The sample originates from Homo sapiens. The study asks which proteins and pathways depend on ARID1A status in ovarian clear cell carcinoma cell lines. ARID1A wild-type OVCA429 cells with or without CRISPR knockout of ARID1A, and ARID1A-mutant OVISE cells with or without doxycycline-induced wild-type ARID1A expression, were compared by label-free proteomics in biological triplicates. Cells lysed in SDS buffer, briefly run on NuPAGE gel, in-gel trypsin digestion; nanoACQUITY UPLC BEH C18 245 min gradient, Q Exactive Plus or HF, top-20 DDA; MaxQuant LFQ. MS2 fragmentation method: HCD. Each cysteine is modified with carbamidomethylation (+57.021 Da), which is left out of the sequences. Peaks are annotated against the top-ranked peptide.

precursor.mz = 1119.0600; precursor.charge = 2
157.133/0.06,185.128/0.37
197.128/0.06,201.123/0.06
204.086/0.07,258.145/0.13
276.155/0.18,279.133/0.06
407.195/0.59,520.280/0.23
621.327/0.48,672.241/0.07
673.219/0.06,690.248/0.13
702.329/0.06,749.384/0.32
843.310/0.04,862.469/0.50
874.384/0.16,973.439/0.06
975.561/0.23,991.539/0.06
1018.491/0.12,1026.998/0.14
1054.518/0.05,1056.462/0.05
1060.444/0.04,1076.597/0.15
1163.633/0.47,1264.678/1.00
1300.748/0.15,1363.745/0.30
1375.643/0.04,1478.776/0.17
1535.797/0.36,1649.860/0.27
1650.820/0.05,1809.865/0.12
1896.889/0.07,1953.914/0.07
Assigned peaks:
* 276.155 = y2
* 407.195 = y3
* 520.280 = y4
* 621.327 = y5
* 749.384 = y6
* 862.469 = y7
* 975.561 = y8
* 1076.597 = y9
* 1163.633 = y10
* 1264.678 = y11
* 1363.745 = y12
* 1478.776 = y13
* 1535.797 = y14
* 1809.865 = y16
* 1896.889 = y17
* 1953.914 = y18
* 1026.998 = y19^2+
* 185.128 = b2
* 702.329 = b7
* 973.439 = b10
* 1375.643 = b14
* 258.145 = y2-H2O
* 1018.491 = y19-NH3^2+
* 157.133 = a2
* 201.123 = int. VT
Putative peptide: IAVGSCNGDVTSTILQTIMEK
Confidence: 99%
Alternative assignments: none close
Molecular formula: C93H161N25O34S2 | Precursor error: -1.1 ppm | Intensity explained: 83% | Cleavages seen: 17 of 20 | Species: Homo sapiens | Precursor neutral mass: 2236.105 Da